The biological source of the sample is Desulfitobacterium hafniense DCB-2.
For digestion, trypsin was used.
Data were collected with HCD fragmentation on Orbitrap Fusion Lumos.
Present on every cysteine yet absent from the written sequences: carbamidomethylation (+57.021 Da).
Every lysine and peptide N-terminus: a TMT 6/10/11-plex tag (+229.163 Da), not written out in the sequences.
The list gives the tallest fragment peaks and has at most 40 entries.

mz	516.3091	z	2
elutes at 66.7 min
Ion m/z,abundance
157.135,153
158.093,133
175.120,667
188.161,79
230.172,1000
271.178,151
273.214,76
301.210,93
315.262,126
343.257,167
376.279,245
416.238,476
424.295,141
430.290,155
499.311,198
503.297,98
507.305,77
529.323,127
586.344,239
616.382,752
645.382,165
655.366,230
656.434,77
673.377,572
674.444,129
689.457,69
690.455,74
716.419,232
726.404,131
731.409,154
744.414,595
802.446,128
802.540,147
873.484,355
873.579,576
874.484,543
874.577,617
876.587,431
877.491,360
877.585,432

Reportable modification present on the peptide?
No, none.

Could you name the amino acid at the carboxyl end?
R, that is, arginine.

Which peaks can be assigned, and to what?
y1 175.12, y5 503.30, y6 616.38, y7 731.41, b1 301.21, b2 416.24, b3 529.32, b4 586.34, b5 673.38, b6 744.41, y1-NH3 158.09, y2-NH3 271.18, b5-H2O 655.37, b6-H2O 726.40, a1 273.21, a5 645.38, a6 716.42, p-H2O++ 507.31, whole tag 230.17

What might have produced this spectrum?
{"ADLGSAIR": 0.99}

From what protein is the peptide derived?
Transcriptional regulator, XRE family (Dhaf_1035, B8FZM1), residues 2 to 9.

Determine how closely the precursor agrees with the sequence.
By calculation the m/z is 516.3060, which means an error of +6.1 ppm.

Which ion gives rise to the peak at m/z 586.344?
The peak at m/z 586.344 comes from b4, that is, the first 4 residues (ADLG), charge 1+.